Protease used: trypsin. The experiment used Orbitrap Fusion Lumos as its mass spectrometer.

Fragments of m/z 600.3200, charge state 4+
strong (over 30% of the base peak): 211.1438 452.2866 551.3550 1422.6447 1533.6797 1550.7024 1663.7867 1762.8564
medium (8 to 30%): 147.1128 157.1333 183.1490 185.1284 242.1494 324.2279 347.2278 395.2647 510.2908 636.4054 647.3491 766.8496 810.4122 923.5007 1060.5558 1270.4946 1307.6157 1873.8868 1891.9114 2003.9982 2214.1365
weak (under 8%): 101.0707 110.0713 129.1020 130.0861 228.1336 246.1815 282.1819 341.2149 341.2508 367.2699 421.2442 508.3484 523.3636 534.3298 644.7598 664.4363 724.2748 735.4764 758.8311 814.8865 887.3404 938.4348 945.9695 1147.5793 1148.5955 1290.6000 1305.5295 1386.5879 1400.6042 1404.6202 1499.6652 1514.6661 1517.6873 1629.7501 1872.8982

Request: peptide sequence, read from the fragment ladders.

The precursor sits at m/z 600.3200 with charge 4+, so the neutral mass is 2397.251 Da.

Series: y; read from: C-terminus; start: water plus a proton (19.018):
y1 147.1128: +128.0950 = K
y2 246.1815: +99.0687 = V
y3 347.2278: +101.0463 = T
y4 510.2908: +163.0630 = Y
y5 647.3491: +137.0583 = H
y6 810.4122: +163.0631 = Y
y7 923.5007: +113.0885 = L/I
y8 1060.5558: +137.0551 = H
y9 1147.5793: +87.0235 = S
y10 1307.6157: +160.0364 = C(+57.02)
y11 1422.6447: +115.0290 = D
y12 1550.7024: +128.0577 = Q
y13 1663.7867: +113.0843 = L/I
y14 1762.8564: +99.0697 = V
y16 2003.9982: +241.1418 = a gap that could be L/I + Q
y18 2214.1365: +210.1383 = a gap that could be L/I + P
Final y -> MH+: 184.12 = a gap that could be A + L/I

b series, N-terminal residue first, counted from a proton (1.007):
b2 185.1284: +184.1211 = a gap that could be A + L/I
b3 282.1819: +97.0535 = P
b4 395.2647: +113.0828 = L/I
b5 508.3484: +113.0837 = L/I
b6 636.4054: +128.0570 = Q
b7 735.4764: +99.0710 = V

Together the steps give <184.1211>PLLQVLQDC[Carbamidomethyl]SHLYHYTVK, with each open stretch written as its mass. L is written for L/I.

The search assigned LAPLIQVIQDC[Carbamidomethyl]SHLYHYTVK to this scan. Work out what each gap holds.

LA weighs 184.121, for the gap of 184.1211.
Calculated mass 2397.251 Da; observed 2397.251 Da.

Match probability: 99%
Explained peaks: 147.1128 = y1, 246.1815 = y2, 347.2278 = y3, 510.2908 = y4, 647.3491 = y5, 810.4122 = y6, 923.5007 = y7, 1060.5558 = y8, 1147.5793 = y9, 1307.6157 = y10, 1422.6447 = y11, 1550.7024 = y12, 1663.7867 = y13, 1762.8564 = y14, 945.9695 = y15^2, 2003.9982 = y16, 2214.1365 = y18, 185.1284 = b2, 282.1819 = b3, 395.2647 = b4, 508.3484 = b5, 636.4054 = b6, 735.4764 = b7, 129.1020 = y1-H2O, 130.0861 = y1-NH3, 1290.6000 = y10-NH3, 1533.6797 = y12-NH3, 766.8496 = y12-H2O^2, 1872.8982 = y15-H2O, 1873.8868 = y15-NH3, 157.1333 = a2, 367.2699 = a4, 183.1490 = PL-CO internal, 211.1438 = PL internal, 228.1336 = QV internal, 242.1494 = IQ internal, 324.2279 = PLI internal, 341.2149 = IQV internal, 452.2866 = PLIQ internal, 551.3550 = PLIQV internal, 664.4363 = PLIQVI internal, 101.0707 = Q immonium, 110.0713 = H immonium